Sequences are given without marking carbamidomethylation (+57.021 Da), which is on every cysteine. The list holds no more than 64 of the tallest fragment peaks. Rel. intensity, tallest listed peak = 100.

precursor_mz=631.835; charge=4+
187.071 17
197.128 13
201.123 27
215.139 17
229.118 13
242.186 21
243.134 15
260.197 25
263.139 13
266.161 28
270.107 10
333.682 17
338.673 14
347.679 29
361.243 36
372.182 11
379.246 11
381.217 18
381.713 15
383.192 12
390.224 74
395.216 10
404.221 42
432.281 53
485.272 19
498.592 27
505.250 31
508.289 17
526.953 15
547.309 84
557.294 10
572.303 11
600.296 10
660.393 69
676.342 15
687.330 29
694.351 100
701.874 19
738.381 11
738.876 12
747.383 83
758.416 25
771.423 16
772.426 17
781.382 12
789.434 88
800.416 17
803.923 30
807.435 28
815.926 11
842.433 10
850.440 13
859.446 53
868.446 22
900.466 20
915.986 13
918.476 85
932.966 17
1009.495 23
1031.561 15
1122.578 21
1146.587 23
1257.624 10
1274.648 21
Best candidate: HKLEGEISDLKQDIEELDATLK
Match confidence: 99%
Other contenders: none
Modified residues: none; Molecular formula: C109H182N28O40; Calculated mass: 2523.3068 Da; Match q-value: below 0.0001; Order not shown by the fragments: H1-K2, G5-E6, L21-K22
Explained peaks:
187.071 17 internal-EG
197.128 13 internal-TL-H2O
201.123 27 internal-IS
215.139 17 internal-TL
229.118 13 internal-DL
242.186 21 y2-H2O
243.134 15 internal-LE
260.197 25 y2
263.139 13 unassigned
266.161 28 b2
270.107 10 unassigned
333.682 17 unassigned
338.673 14 b6-H2O(2+)
347.679 29 b6(2+)
361.243 36 y3
372.182 11 unassigned
379.246 11 b3
381.217 18 unassigned
381.713 15 unassigned
383.192 12 unassigned
390.224 74 unassigned
395.216 10 y7(2+)
404.221 42 b7(2+)
432.281 53 y4
485.272 19 internal-DLKQ
498.592 27 b13(3+)
505.250 31 b9(2+)
508.289 17 b4
526.953 15 unassigned
547.309 84 y5
557.294 10 unassigned
572.303 11 unassigned
600.296 10 unassigned
660.393 69 y6
676.342 15 b6-H2O
687.330 29 unassigned
694.351 100 b6
701.874 19 y12(2+)
738.381 11 b13-H2O(2+)
738.876 12 b13-NH3(2+)
747.383 83 b13(2+)
758.416 25 y13(2+)
771.423 16 y7-H2O
772.426 17 unassigned
781.382 12 unassigned
789.434 88 y7
800.416 17 unassigned
803.923 30 b14(2+)
807.435 28 b7
815.926 11 y14(2+)
842.433 10 unassigned
850.440 13 y15-H2O(2+)
859.446 53 y15(2+)
868.446 22 b15(2+)
900.466 20 y8-H2O
915.986 13 y16(2+)
918.476 85 y8
932.966 17 b16(2+)
1009.495 23 b9
1031.561 15 y9
1122.578 21 b10
1146.587 23 y10
1257.624 10 y11-NH3
1274.648 21 y11

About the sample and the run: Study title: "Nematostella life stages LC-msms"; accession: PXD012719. Species of origin: Nematostella vectensis. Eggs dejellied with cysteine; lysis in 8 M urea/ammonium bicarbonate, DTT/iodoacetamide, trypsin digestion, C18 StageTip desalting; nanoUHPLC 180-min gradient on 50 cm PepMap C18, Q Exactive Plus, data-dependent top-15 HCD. Proteins were cut into peptides with trypsin. Frag. method: HCD.